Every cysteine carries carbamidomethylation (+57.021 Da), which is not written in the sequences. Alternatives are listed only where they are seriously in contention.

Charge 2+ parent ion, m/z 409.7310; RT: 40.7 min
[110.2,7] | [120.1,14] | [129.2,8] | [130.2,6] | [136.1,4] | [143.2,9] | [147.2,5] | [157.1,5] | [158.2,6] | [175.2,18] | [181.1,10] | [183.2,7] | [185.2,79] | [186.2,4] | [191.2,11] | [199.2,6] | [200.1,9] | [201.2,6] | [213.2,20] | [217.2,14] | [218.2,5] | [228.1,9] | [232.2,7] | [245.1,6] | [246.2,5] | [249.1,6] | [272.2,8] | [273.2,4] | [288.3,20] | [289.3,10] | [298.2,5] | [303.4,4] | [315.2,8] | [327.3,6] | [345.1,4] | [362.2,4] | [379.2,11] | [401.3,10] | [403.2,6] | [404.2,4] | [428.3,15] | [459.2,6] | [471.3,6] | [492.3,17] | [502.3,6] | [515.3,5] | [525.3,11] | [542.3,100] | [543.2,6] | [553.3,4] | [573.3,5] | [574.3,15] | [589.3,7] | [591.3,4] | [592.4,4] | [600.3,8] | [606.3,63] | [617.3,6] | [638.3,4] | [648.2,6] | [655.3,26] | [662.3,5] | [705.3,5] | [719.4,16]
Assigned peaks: [(175.2, "y1 +R"), (232.2, "y2 +G"), (379.2, "y3 +M(ox)"), (492.3, "y4 +L"), (606.3, "y5 +N"), (719.4, "y6 +L"), (213.2, "b2 +VL"), (327.3, "b3 +N"), (157.1, "y1-H2O"), (158.2, "y1-NH3"), (362.2, "y3-NH3"), (589.3, "y5-NH3"), (185.2, "a2")]
Assignment: VLNLM(ox)GR
P(correct): 99%
Modified residues: oxidation on M5 | Elemental formula: C34H63N11O10S | Monoisotopic mass: 817.4480 Da | Precursor mass error: -0.7 ppm | Share of listed intensity explained: 35% | Bonds covered: 6 of 6 | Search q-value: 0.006

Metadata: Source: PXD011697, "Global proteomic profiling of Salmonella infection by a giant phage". The sample analysed here came from Salmonella phage SPN3US. The sample: material: cells; medium: M9CA medium with glucose. Digested with trypsin. Instrument used: Orbitrap Fusion Lumos. Fragments were measured at unit resolution, so match them within 0.5 m/z.